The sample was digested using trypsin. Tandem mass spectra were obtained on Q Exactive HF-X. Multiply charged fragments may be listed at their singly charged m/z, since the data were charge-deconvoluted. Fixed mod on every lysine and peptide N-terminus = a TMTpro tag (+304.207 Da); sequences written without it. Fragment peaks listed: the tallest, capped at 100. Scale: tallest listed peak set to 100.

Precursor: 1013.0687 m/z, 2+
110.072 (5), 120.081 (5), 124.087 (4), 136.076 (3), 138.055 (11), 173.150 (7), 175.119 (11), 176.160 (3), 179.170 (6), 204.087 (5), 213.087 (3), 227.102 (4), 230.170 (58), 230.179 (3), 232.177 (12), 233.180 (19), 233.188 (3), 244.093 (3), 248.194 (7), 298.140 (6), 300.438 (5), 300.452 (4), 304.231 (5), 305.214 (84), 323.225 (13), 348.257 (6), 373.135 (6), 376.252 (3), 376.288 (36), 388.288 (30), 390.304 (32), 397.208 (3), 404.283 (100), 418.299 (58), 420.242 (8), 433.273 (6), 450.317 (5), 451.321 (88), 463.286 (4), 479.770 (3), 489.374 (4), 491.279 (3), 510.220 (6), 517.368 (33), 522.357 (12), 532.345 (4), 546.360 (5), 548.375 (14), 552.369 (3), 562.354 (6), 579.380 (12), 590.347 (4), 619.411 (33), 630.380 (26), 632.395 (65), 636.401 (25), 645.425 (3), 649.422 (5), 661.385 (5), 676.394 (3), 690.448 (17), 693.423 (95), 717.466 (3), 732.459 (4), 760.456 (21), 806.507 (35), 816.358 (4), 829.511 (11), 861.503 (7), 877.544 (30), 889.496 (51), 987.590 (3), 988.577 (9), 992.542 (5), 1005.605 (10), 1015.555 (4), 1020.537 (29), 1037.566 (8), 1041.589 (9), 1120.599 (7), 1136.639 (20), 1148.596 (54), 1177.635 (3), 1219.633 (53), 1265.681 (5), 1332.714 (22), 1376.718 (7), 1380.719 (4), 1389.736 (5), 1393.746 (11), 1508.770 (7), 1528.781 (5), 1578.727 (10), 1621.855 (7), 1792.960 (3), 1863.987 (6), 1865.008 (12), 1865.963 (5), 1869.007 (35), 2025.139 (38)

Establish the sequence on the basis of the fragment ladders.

The precursor ion at m/z 1013.0687 carries charge 2+, so its neutral mass is 2024.123 Da.

y series, C-terminal residue first, counted from water plus a proton (19.018):
y1 451.321: +432.303 = K(+304.21)
y2 579.380: +128.059 = Q
y3 636.401: +57.021 = G
y4 693.423: +57.022 = G
y5 806.507: +113.084 = L/I
y6 877.544: +71.037 = A
y7 1005.605: +128.061 = Q
y8 1136.639: +131.034 = M
y9 1265.681: +129.042 = E
y10 1393.746: +128.065 = Q
y11 1508.770: +115.024 = D
y12 1621.855: +113.085 = L/I
Delta (MH+ - last y): 403.28 = V with the terminal +304.21

Start at 1.007 (a proton) and follow the b series from the N-terminus:
b1 404.283: +403.276 = V with the terminal +304.21
b2 517.368: +113.085 = L/I
b3 632.395: +115.027 = D
b4 760.456: +128.061 = Q
b5 889.496: +129.040 = E
b6 1020.537: +131.041 = M
b7 1148.596: +128.059 = Q
b8 1219.633: +71.037 = A
b9 1332.714: +113.081 = L/I
b10 1389.736: +57.022 = G
Mass difference, last b ion to MH+ minus H2O: 617.38 = a gap, left open

Matched peptide: VIDQEMQAIGGQK. Calculated mass: 2024.122 Da. The masses do not tell L from I, so that choice is not read from the ladders.

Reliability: confident
Fragment ions:
  404.28 b1
  693.42 y4
  451.32 y1
  305.21 tag ion
  632.40 b3
  1148.60 b7
  1219.63 b8
  889.50 b5
  2025.14 precursor
  376.29 a1
  806.51 y5
  517.37 b2
  877.54 y6
  1020.54 b6
  636.40 y3
  1332.71 b9
  760.46 b4
  1136.64 y8
  579.38 y2
  1393.75 y10
  1005.61 y7
  988.58 y7-NH3
  861.50 a5
  1120.60 a7
  1508.77 y11
  1376.72 y10-NH3
  1621.86 y12
  373.14 internal-DQE
  562.35 y2-NH3
  1265.68 y9
  1389.74 b10
  992.54 a6
  732.46 a4
  489.37 a2
  676.39 y4-NH3
  244.09 internal-DQ